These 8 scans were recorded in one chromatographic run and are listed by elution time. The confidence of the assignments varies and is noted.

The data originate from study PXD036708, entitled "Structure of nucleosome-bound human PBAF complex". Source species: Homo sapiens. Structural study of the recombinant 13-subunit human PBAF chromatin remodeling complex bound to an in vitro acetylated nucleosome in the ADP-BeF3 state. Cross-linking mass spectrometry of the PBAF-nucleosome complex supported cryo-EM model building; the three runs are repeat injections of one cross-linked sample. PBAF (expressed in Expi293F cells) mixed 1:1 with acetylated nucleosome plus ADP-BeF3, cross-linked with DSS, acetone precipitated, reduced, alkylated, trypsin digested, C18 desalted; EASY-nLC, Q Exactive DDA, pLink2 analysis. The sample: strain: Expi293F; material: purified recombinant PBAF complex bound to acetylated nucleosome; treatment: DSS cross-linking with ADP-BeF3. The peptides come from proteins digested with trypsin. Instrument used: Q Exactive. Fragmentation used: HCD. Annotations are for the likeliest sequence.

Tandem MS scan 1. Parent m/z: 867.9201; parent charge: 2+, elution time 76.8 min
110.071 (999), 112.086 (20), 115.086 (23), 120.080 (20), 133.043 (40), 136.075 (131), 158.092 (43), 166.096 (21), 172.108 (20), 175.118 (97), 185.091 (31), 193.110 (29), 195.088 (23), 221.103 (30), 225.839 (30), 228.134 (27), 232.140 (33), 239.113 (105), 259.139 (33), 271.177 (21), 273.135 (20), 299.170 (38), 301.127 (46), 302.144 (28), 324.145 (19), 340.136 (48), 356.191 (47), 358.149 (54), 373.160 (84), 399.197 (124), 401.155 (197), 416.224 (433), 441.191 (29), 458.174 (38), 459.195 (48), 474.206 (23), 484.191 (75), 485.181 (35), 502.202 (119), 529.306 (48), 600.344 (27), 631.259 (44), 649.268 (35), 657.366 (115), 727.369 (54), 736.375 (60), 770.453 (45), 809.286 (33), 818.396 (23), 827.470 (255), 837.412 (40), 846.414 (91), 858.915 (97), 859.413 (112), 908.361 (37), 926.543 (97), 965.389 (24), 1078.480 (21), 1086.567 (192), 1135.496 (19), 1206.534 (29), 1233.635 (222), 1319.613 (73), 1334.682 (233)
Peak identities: H immonium (110.071); R-17 immonium (112.086); F immonium (120.080); C(cam) immonium (133.043); Y immonium (136.075); y1-17 (158.092); y1 (175.118); internal-PS (185.091); internal-HT-18 (221.103); internal-GLG (228.134); y2 (232.140); internal-HT (239.113); internal-YH-28 (273.135); internal-GLGA (299.170); internal-YH (301.127); y3-17 (302.144); a3 (373.160); y4-17 (399.197); b3 (401.155); y4 (416.224); a4 (474.206); b4-18 (484.191); b4 (502.202); y5 (529.306); y6 (600.344); b5-18 (631.259); b5 (649.268); y7 (657.366); y14-18(2+) (727.369); y14(2+) (736.375); y8 (770.453); y9 (827.470); p-18(2+) (858.915); p-17(2+) (859.413); b7 (908.361); y10 (926.543); b8 (965.389); b9 (1078.480); y11 (1086.567); b10 (1135.496); b11 (1206.534); y12 (1233.635); b12 (1319.613); y13 (1334.682)
Peptide: [Carbamyl]-GYHTFC[Carbamidomethyl]VGLGAIPSGR
ID confidence: probable, 85%
Bonds covered: 13 of 15

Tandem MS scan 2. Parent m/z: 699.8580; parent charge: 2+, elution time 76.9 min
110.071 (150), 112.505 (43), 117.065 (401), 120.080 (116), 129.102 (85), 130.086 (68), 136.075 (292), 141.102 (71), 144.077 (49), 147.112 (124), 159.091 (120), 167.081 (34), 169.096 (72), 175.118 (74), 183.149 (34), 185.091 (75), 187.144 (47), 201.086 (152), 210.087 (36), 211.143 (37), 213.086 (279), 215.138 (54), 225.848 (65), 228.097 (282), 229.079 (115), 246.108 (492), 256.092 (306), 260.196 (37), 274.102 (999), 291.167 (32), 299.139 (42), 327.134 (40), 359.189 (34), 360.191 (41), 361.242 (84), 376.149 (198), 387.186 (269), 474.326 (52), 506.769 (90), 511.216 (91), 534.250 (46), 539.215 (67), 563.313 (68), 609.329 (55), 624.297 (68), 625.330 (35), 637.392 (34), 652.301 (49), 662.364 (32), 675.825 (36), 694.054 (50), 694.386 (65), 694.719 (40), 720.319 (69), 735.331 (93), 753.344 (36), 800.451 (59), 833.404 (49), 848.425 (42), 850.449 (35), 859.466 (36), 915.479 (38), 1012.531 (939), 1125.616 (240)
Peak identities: a1 (117.065); y1-18 (129.102); y1-17 (130.086); Y immonium (136.075); y1 (147.112); internal-LP-28 (183.149); internal-PD-28 (185.091); internal-LT-28 (187.144); internal-LP (211.143); internal-PD (213.086); internal-LT (215.138); a2 (246.108); b2-18 (256.092); y2 (260.196); b2 (274.102); internal-YY-28 (299.139); internal-YY (327.134); a3 (359.189); y3 (361.242); internal-PDY (376.149); b3 (387.186); y4 (474.326); y8(2+) (506.769); internal-PDYY (539.215); y9(2+) (563.313); y5 (637.392); internal-PDYYLT (753.344); y6 (800.451); y7 (915.479); y8 (1012.531); y9 (1125.616)
Peptide: [Carbamidomethyl]-SELPDYYLTIK
ID confidence: uncertain, 55%
Alternatives: SE[Carbamidomethyl]LPDYYLTIK (outside chance, 20%)

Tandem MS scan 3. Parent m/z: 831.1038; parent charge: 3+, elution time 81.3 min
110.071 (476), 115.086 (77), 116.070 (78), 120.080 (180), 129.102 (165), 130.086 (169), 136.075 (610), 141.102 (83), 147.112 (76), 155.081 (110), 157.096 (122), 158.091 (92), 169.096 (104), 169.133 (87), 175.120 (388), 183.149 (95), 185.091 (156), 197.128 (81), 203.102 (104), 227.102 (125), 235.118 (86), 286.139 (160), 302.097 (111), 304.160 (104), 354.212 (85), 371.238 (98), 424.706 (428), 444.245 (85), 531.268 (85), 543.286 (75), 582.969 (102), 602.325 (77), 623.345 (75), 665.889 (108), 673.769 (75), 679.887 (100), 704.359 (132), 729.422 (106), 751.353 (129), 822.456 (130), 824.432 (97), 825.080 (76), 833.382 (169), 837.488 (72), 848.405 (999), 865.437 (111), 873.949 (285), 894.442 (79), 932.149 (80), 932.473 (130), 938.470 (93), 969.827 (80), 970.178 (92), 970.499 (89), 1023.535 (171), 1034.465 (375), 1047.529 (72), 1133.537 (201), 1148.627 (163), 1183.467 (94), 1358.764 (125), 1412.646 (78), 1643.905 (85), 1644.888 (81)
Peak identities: H immonium (110.071); internal-VG-28 (129.102); Y immonium (136.075); internal-PG (155.081); internal-VG (157.096); y1-17 (158.091); internal-PV-28 (169.133); y1 (175.120); b2-18 (185.091); internal-PV (197.128); b2 (203.102); internal-EP (227.102); internal-HP (235.118); b3-18 (286.139); y3-17 (354.212); y3 (371.238); y7(2+) (424.706); y4 (531.268); b12(2+) (623.345); b13(2+) (679.887); b14(2+) (729.422); y6 (751.353); b16(2+) (822.456); b8 (837.488); y7 (848.405); y9 (1034.465); y10 (1133.537); b11 (1148.627); b13 (1358.764); b16 (1643.905)
Peptide: TTTLGLLHPVDPIVGEPGYC[Carbamidomethyl]PVR
ID confidence: secure, 99%
Bonds covered: 11 of 22

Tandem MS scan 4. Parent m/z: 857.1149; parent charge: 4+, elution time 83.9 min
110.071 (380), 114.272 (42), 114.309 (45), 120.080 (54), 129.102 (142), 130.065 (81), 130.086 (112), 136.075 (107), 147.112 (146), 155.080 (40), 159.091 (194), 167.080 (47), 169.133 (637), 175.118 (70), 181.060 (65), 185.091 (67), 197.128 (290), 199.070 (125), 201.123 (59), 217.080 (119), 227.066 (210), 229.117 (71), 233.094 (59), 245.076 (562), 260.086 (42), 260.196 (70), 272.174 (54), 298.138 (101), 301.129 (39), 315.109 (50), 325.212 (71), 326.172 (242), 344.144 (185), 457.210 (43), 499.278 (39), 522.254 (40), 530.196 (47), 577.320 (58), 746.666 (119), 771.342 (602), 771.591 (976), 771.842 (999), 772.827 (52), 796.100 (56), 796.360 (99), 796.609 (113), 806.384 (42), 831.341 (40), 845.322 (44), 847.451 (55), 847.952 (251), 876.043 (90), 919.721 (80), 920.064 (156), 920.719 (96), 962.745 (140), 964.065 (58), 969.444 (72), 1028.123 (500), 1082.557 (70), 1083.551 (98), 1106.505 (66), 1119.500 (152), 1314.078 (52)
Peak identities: H immonium (110.071); F immonium (120.080); y1-18 (129.102); y1-17 (130.086); Y immonium (136.075); y1 (147.112); W immonium (159.091); a2 (217.080); b2-18 (227.066); b2 (245.076); internal-SN[Deamidated]G (260.086); y2 (260.196); internal-PGC[Carbamidomethyl] (315.109); internal-PVE (326.172); b3 (344.144); internal-PVEM (457.210); b5-18 (522.254); internal-HYND (530.196); y4 (577.320); y17(3+) (746.666); y26(4+) (796.100); y6 (806.384); y21(3+) (876.043); y22(3+) (919.721); y7 (969.444); y8 (1106.505); y17(2+) (1119.500)
Peptide: EDVPVEMSN[Deamidated]GEPGC[Carbamidomethyl]HYFEQLHYNDMWLK
ID confidence: favoured, 80%

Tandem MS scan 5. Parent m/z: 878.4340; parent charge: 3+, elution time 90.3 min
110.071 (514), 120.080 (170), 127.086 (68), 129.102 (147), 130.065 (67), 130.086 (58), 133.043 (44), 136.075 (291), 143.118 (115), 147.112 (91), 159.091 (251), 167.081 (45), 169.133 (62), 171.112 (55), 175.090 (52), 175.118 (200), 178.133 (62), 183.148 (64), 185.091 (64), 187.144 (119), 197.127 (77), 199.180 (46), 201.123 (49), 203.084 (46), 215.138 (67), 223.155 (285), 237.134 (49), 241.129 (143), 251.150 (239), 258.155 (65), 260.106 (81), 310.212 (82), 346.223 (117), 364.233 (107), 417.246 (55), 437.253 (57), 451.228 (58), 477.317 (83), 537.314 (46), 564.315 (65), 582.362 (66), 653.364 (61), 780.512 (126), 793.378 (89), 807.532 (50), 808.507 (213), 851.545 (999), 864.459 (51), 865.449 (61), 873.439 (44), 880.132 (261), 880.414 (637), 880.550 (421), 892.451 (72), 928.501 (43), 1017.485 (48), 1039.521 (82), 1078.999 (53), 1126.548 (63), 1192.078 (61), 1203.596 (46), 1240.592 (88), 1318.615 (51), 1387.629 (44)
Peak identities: H immonium (110.071); F immonium (120.080); C(cam) immonium (133.043); Y immonium (136.075); W immonium (159.091); y1 (175.118); a2 (223.155); b2 (251.150); b3-18 (346.223); b3 (364.233); y3 (417.246); b4 (477.317); y17(2+) (1078.999); y19(2+) (1192.078); y9 (1203.596); y10 (1318.615)
Peptide: HIIIPSYASWFDYNC[Carbamidomethyl]IHVIER
ID confidence: probable, 90%
Bonds covered: 7 of 20

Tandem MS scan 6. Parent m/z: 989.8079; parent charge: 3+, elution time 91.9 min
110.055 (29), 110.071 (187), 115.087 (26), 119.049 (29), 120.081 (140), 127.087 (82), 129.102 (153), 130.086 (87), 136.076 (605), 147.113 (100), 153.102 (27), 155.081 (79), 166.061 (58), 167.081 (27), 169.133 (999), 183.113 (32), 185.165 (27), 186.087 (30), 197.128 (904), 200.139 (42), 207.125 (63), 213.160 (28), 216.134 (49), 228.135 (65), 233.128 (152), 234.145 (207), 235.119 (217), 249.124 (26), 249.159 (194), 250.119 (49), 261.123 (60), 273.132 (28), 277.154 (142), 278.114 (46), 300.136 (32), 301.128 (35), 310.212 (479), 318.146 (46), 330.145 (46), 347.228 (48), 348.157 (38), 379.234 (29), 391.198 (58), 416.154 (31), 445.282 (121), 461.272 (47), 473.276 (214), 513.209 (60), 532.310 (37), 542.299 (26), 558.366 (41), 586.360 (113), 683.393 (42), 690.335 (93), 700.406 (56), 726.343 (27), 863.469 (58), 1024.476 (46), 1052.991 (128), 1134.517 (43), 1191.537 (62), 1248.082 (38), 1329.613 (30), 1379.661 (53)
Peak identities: H immonium (110.071); F immonium (120.081); internal-GP-28 (127.087); y1-18 (129.102); y1-17 (130.086); Y immonium (136.076); y1 (147.113); internal-GP (155.081); a2 (169.133); internal-VL-28 (185.165); internal-AN (186.087); b2 (197.128); internal-LN-28 (200.139); internal-PH-28 (207.125); internal-VL (213.160); y2-18 (216.134); internal-LN (228.135); internal-PY-28 (233.128); y2 (234.145); internal-PH (235.119); internal-TF (249.124); internal-LY-28 (249.159); internal-NY-28 (250.119); internal-PY (261.123); internal-LY (277.154); internal-NY (278.114); internal-HY (301.128); b3 (310.212); internal-YGP (318.146); internal-PYS-18 (330.145); y3 (347.228); internal-PYS (348.157); internal-YLN (391.198); internal-HYD (416.154); a4 (445.282); y4 (461.272); b4 (473.276); internal-PHYD (513.209); y5 (532.310); a5 (558.366); b5 (586.360); y12(2+) (690.335); b6 (700.406); b7 (863.469); y18(2+) (1024.476); y19(2+) (1052.991); y20(2+) (1134.517); y21(2+) (1191.537); y22(2+) (1248.082); y23(2+) (1329.613); y12 (1379.661)
Peptide: PVLYLNYGPYSSYAPHYDSTFANISK
ID confidence: secure, 99%
Bonds covered: 13 of 25

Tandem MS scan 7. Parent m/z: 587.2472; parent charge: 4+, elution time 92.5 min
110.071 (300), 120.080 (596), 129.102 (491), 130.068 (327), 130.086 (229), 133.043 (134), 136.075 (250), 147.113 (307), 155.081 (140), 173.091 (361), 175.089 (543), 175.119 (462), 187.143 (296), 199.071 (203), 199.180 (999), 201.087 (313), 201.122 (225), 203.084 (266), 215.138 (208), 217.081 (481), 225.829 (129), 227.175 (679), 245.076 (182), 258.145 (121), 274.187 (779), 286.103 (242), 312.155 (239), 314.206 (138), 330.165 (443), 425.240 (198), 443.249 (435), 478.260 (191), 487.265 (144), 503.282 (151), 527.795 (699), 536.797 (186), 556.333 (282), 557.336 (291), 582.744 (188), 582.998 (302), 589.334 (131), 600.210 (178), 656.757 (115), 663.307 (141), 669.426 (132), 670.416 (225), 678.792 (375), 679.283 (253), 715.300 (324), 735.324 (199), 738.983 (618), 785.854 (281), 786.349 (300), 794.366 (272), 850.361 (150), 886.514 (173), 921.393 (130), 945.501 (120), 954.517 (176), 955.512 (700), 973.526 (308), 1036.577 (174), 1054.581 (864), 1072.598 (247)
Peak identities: y1-18 (129.102); y2-17(2+) (130.068); y1-17 (130.086); C(cam) immonium (133.043); y1 (147.113); a2 (175.089); b2 (203.084); y2-18 (258.145); y5 (503.282); p-18(4+) (582.744); p-17(4+) (582.998); y6 (663.307); y12(2+) (678.792); y13(2+) (735.324); y14(2+) (785.854); y14(2+) isotope (786.349); y15(2+) (850.361)
Peptide: MAEDEAETIGNLIEEC[Carbamidomethyl]GGLEK with a calcium ion in place of two protons (+37.947 Da); the site is not settled
ID confidence: uncertain, 40%

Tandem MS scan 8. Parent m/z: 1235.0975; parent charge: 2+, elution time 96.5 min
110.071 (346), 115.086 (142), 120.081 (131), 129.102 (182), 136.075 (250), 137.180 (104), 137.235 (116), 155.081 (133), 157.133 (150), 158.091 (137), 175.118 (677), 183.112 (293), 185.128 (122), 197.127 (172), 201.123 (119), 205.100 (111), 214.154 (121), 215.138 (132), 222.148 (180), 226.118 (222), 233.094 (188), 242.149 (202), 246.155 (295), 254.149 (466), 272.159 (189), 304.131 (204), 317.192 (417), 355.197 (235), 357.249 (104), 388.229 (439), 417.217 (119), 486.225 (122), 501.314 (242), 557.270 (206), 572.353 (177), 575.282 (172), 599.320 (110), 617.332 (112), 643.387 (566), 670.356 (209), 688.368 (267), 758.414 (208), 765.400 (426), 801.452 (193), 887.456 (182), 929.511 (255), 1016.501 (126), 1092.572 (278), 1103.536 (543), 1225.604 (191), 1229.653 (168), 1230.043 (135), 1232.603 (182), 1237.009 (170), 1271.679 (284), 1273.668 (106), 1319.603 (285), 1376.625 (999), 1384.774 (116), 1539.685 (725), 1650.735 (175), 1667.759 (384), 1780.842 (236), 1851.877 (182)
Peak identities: Y immonium (136.075); internal-AI-28 (157.133); y1-17 (158.091); y1 (175.118); b2-18 (183.112); internal-AI (185.128); internal-IT-18 (197.127); b2 (201.123); internal-TM-28 (205.100); internal-LQ-28 (214.154); internal-IT (215.138); internal-TM (233.094); internal-LQ (242.149); y2 (246.155); b3-18 (254.149); b3 (272.159); internal-TMA (304.131); y3 (317.192); y4 (388.229); internal-AITM (417.217); y5 (501.314); y6 (572.353); b6-18 (599.320); b6 (617.332); y7 (643.387); b7-18 (670.356); b7 (688.368); y8 (758.414); b8 (801.452); y9 (887.456); b9 (929.511); y10 (1016.501); b10 (1092.572); y11 (1103.536); p-18(2+) (1225.604); y13 (1319.603); y14 (1376.625); y15 (1539.685); y16 (1667.759); y17 (1780.842); y18 (1851.877)
Peptide: LSAITMALQYGSESEEDAALAAAR with an M+1 precursor
ID confidence: secure, 99%
Bonds covered: 19 of 23